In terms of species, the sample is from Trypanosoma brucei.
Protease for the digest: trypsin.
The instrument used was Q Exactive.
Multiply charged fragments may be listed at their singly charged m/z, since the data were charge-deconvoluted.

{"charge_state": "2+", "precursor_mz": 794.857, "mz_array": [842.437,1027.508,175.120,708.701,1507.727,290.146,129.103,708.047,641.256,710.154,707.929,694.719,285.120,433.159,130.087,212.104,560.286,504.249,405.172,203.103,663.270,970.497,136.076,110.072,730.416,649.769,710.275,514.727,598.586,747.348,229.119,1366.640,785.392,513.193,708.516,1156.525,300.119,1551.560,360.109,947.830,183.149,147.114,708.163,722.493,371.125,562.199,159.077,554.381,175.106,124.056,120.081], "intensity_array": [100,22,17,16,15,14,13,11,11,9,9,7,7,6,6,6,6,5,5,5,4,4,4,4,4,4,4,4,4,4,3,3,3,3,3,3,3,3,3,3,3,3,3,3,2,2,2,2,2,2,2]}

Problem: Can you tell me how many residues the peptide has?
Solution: 14 residues long.

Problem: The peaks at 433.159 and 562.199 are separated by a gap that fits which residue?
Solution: The gap comes to 129.040. The residue that fits is glutamate (E), residue mass 129.043.

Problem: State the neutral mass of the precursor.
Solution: From (m/z − 1.00728) × 2 we get 1587.699 Da.

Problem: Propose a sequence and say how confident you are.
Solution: {"TTDDEGQPLQVDDR": 0.99}

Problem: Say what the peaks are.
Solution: a2 = 175.106, y1 = 175.120, b2 = 203.103, y2 = 290.146, b3-H2O = 300.119, y3 = 405.172, b4 = 433.159, y4 = 504.249, b5 = 562.199, y7 = 842.437, y8 = 970.497, y9 = 1027.508

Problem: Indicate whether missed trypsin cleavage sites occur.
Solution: None.

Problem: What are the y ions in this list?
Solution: y1, y2, y3, y4, y7, y8 and y9.

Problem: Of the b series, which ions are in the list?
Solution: b2, b4 and b5.